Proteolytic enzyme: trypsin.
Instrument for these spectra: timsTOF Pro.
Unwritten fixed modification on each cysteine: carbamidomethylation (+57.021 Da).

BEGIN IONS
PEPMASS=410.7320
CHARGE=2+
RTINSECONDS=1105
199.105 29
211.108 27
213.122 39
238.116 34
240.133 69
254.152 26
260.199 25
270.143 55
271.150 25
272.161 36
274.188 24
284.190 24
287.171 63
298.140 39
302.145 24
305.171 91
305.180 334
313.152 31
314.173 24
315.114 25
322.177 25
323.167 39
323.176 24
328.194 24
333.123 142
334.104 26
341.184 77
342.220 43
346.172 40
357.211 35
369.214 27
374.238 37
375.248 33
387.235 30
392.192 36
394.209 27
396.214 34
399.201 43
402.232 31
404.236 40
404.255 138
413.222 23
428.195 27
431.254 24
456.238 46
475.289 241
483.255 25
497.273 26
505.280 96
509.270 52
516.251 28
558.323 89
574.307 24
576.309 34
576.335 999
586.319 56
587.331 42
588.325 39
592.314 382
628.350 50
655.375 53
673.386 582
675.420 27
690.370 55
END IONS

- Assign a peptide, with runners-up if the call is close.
  FPTAVSAK
How sure: 99%

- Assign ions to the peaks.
  199.105 is int. PT, 270.143 is int. PTA, 272.161 is int. TAV, 287.171 is y3-H2O, 305.180 is y3, 328.194 is y7-H2O^2, 346.172 is b3, 369.214 is int. PTAV, 399.201 is b4-H2O, 404.255 is y4, 475.289 is y5, 558.323 is y6-H2O, 576.335 is y6, 655.375 is y7-H2O, 673.386 is y7

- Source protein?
  Antifreeze protein (BruAb1_0651, Q57EA8), residues 158 to 165.

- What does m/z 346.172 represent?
  Ion: b3. m/z: 346.172. Corresponds to the first 3 residues (FPT), charge 1+.

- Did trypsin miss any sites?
  Count: 0.

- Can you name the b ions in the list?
  b3.